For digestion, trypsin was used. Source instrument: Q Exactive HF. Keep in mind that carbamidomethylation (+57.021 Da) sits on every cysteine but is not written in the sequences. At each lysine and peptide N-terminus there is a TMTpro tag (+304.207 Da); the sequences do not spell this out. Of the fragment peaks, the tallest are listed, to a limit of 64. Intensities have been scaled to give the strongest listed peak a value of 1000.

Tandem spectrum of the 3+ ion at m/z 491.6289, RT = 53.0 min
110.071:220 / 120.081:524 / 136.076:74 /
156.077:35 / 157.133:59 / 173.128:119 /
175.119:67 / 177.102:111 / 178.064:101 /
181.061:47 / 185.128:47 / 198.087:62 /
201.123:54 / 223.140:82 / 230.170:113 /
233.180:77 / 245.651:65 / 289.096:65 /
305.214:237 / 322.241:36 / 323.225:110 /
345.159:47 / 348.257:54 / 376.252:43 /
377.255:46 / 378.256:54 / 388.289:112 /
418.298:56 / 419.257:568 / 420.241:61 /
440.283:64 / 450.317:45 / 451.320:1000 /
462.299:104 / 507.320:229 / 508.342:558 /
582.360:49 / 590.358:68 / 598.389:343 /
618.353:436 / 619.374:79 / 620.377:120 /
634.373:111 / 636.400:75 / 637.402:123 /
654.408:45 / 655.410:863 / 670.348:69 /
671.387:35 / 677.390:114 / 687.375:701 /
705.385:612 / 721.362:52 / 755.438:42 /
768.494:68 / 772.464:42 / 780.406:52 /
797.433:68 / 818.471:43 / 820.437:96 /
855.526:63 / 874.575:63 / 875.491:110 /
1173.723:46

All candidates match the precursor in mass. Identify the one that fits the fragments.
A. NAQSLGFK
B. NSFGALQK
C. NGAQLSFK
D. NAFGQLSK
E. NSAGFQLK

A (NAQSLGFK). Matching b and y ions: 10 for A, 2 for B, 4 for C, 2 for D and 2 for E.

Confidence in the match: very strong, 99%
Marked peaks: {"451.320": "y1", "598.389": "y2", "655.410": "y3", "768.494": "y4", "855.526": "y5", "419.257": "b1", "618.353": "b3", "705.385": "b4", "818.471": "b5", "875.491": "b6", "637.402": "y3-H2O", "687.375": "b4-H2O", "462.299": "a2", "590.358": "a3", "677.390": "a4", "173.128": "internal SL-CO", "201.123": "internal SL", "120.081": "imm. F", "305.214": "whole tag"}